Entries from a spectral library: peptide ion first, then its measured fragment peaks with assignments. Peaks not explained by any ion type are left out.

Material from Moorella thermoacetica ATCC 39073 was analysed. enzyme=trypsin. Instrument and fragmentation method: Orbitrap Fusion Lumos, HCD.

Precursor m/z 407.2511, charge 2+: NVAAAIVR
Peak: 143.08, Intensity: 3 [internal AA]; Peak: 143.12, Intensity: 12 [internal VA-CO]; Peak: 157.13, Intensity: 4 [internal AI-CO]; Peak: 158.09, Intensity: 4 [y1-NH3]; Peak: 171.11, Intensity: 7 [internal VA]
Peak: 175.12, Intensity: 23 [y1]; Peak: 185.13, Intensity: 2 [internal AI]; Peak: 186.12, Intensity: 66 [a2]; Peak: 214.12, Intensity: 21 [b2]; Peak: 256.17, Intensity: 2 [internal AAI]
Peak: 257.16, Intensity: 8 [a3]; Peak: 268.13, Intensity: 2 [b3-NH3]; Peak: 274.19, Intensity: 3 [y2]; Peak: 285.16, Intensity: 5 [b3]; Peak: 327.20, Intensity: 6 [internal AAAI]
Peak: 370.25, Intensity: 3 [y3-NH3]; Peak: 387.27, Intensity: 6 [y3]; Peak: 458.31, Intensity: 13 [y4]; Peak: 529.35, Intensity: 27 [y5]; Peak: 583.36, Intensity: 2 [y6-NH3]
Peak: 600.38, Intensity: 100 [y6]; Peak: 699.46, Intensity: 2 [y7]
Estimated confidence: 99%